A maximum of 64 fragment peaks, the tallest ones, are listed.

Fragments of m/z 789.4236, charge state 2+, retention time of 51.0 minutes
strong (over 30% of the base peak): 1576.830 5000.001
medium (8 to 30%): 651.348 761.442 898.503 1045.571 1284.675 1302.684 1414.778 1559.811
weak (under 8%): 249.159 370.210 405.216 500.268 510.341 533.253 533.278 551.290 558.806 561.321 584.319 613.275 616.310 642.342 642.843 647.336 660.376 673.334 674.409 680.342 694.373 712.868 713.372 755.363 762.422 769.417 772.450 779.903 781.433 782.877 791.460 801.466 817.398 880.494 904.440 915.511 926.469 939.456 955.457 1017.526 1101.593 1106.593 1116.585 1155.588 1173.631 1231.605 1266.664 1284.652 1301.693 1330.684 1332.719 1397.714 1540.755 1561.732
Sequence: YLQQFHSLVDVTK (low, 50%) / YIQQFHSIVDVTK (low, 50%)
I/L variants: identical fragment masses.
Observed mass: 1576.833 Da
Annotation, assuming the first:
* 249.16 = a2
* 370.21 = internal LQQ
* 405.22 = b3
* 533.28 = b4
* 558.81 = b9^2
* 561.32 = y5
* 616.31 = b10^2
* 642.34 = y11-H2O^2
* 642.84 = y11-NH3^2
* 651.35 = y11^2
* 674.41 = y6
* 680.34 = b5
* 761.44 = y7
* 817.40 = b6
* 880.49 = y8-H2O
* 898.50 = y8
* 904.44 = b7
* 1017.53 = b8
* 1045.57 = y9
* 1116.59 = b9
* 1173.63 = y10
* 1231.61 = b10
* 1284.65 = y11-NH3
* 1301.69 = y11
* 1302.68 = a11
* 1330.68 = b11
* 1414.78 = y12
Probably mixed in: AYDEWNYQHILK [z=2] - y4 510.34, y6 801.47, y7 915.51, y8 1101.59

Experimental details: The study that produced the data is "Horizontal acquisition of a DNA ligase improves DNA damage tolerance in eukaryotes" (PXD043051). Organism(s): Adineta vaga. Conditions of this sample: material: whole animal soluble protein extract. Digested with trypsin. Instrument = timsTOF Pro.